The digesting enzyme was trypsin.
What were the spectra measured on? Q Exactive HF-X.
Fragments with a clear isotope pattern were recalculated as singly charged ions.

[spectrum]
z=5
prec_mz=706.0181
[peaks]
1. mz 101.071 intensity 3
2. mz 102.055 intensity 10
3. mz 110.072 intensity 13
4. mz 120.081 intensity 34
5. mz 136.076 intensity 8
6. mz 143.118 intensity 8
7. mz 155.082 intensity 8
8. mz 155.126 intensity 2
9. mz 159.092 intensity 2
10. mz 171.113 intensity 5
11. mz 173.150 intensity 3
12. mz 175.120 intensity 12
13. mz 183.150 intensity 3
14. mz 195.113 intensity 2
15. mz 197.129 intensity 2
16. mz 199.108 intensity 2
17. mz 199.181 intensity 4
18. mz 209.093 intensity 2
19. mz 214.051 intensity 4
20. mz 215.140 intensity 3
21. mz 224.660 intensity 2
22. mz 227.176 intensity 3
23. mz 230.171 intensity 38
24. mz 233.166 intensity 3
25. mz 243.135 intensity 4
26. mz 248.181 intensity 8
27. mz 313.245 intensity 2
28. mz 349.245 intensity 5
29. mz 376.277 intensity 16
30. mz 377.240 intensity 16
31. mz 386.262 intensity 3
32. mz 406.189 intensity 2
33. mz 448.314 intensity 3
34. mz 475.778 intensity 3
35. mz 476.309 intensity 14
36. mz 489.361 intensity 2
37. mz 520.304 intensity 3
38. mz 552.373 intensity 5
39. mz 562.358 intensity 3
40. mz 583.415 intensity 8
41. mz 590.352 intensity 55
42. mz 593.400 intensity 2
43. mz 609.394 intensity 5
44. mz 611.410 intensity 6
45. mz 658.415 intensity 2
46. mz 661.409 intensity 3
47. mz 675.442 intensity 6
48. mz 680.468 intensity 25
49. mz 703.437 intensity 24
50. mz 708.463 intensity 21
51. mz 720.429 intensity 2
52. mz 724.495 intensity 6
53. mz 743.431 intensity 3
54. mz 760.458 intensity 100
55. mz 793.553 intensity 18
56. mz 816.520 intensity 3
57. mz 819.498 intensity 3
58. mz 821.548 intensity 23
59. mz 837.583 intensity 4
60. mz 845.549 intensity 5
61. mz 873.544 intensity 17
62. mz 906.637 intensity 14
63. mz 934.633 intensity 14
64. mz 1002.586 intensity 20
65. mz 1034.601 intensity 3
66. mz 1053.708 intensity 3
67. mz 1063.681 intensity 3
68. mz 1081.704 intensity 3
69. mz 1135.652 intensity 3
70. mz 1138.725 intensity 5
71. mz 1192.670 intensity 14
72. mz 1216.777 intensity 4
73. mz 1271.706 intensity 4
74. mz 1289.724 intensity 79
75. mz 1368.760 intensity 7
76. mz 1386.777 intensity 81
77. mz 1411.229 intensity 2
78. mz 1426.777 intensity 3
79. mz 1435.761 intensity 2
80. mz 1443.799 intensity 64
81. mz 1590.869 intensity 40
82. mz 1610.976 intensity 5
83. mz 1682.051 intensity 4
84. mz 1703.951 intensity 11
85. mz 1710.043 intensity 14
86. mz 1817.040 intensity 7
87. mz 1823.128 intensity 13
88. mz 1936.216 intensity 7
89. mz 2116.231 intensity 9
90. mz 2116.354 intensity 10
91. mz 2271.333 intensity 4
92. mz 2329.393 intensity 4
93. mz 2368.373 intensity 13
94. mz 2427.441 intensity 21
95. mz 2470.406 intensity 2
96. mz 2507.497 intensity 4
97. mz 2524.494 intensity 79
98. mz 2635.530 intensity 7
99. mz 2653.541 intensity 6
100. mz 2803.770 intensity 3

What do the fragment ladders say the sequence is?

Given a precursor m/z of 706.0181 and a charge of 5+, the neutral mass equals 3525.054 Da.

Reading from the C-terminal end, the y series starts at water plus a proton (19.018):
y1 175.120: +156.102 = R
y3 406.189: +231.069 = a gap (could be A + C(+57.02), in either order)
y ion 1034.601: +628.412 = unidentified residues
y ion 1135.652: +101.051 = T
y ion 1192.670: +57.018 = G
y ion 1289.724: +97.054 = P
y ion 1386.777: +97.053 = P
y ion 1443.799: +57.022 = G
y ion 1590.869: +147.070 = F
y ion 1703.951: +113.082 = L/I
y ion 1817.040: +113.089 = L/I
y ion 2427.441: +610.401 = unidentified residues
y ion 2524.494: +97.053 = P
y ion 2653.541: +129.047 = E
Subtracting the last y ion from MH+: 872.52 = unidentified residues

b series (read from the N-terminus; start 1.007, a proton):
b1 377.240: +376.233 = F with the terminal +229.16
b2 476.309: +99.069 = V
b3 590.352: +114.043 = N
b4 703.437: +113.085 = L/I
b5 760.458: +57.021 = G
b6 873.544: +113.086 = L/I
b7 1002.586: +129.042 = E
b ion 1610.976: +608.390 = unidentified residues
b ion 1710.043: +99.067 = V
b ion 1823.128: +113.085 = L/I
b ion 1936.216: +113.088 = L/I

b 1610.976 plus y 2427.441 differs from the neutral mass plus two protons by 511.35 = unidentified residues

From these steps alone: [TMT6plex]-FVNLGLEP[511.35]VLLFGPPGT[628.412][231.069]R. Leu and Ile weigh the same, so both are written L.

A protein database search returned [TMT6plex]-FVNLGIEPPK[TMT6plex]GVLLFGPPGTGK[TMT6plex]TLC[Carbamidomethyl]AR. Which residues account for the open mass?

The gap of 511.35 is PK[TMT6plex]G, calculated 511.332.
The gap of 628.412 is GK[TMT6plex]TL, calculated 628.411.
The gap of 231.069 is C[Carbamidomethyl]A, calculated 231.068.
Calculated mass 3525.051 Da; observed 3525.054 Da.

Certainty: firm
Ion assignments: y1 (175.120); y3 (406.189); y7 (1034.601); y8 (1135.652); y9 (1192.670); y10 (1289.724); y11 (1386.777); y12 (1443.799); y13 (1590.869); y14 (1703.951); y15 (1817.040); y19 (2427.441); y20 (2524.494); y21 (2653.541); b1 (377.240); b2 (476.309); b3 (590.352); b4 (703.437); b5 (760.458); b6 (873.544); b7 (1002.586); b11 (1610.976); b12 (1710.043); b13 (1823.128); b14 (1936.216); y10-H2O (1271.706); y11-H2O (1368.760); y12-NH3 (1426.777); y21-H2O (2635.530); b5-NH3 (743.431); a1 (349.245); a2 (448.314); a3 (562.358); a4 (675.442); a6 (845.549); a12 (1682.051); internal LG-CO (143.118); internal GP (155.082); internal LG (171.113); internal PP (195.113); internal TL-H2O (197.129); internal LL-CO (199.181); internal TL (215.140); internal LL (227.176); internal IE (243.135); internal PPK[TMT6plex] (552.373); internal PPK[TMT6plex]G (609.394); internal PK[TMT6plex]GV (611.410); internal PPK[TMT6plex]GV (708.463); internal PK[TMT6plex]GVL (724.495); internal PPK[TMT6plex]GVL (821.548); internal PK[TMT6plex]GVLL (837.583); immonium E (102.055); immonium F (120.081); intact tag (230.171)